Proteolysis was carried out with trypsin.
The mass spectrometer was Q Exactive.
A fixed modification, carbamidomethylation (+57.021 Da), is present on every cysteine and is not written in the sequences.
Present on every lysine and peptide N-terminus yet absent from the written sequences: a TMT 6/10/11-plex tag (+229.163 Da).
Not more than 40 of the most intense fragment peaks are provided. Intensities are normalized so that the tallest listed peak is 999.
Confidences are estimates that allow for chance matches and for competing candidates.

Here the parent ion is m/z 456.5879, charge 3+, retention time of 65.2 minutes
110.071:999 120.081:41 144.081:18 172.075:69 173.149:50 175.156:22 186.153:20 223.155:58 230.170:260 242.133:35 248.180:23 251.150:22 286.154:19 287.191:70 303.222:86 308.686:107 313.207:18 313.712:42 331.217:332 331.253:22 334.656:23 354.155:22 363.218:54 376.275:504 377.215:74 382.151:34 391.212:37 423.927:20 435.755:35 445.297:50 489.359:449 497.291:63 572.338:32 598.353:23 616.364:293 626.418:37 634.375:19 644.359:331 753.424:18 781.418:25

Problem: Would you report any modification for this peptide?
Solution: Yes. Reportable: phosphorylation on S3.

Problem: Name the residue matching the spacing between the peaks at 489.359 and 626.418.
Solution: Delta = 137.059; match: histidine (H) (residue mass 137.059).

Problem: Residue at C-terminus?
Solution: Lysine, written K.

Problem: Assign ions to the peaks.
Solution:
y1 +K: 376.275
y2 +I: 489.359
y3 +H: 626.418
y3^2: 313.712
b1 +T: 331.217
b3-H3PO4: 497.291
b4-H3PO4: 644.359
b5-H3PO4: 781.418
b5-H3PO4^2: 391.212
a1: 303.222
precursor-H3PO4^3: 423.927
internal-HI-CO: 223.155
internal-HI: 251.150
H immonium: 110.071
F immonium: 120.081
tag ion: 230.170

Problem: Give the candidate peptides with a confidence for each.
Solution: TPS(+79.97)FHIK [95%]

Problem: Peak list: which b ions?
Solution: b1.

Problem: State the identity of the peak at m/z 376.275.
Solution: For m/z 376.275, the assignment is y1: the last residue (K), charge 1+.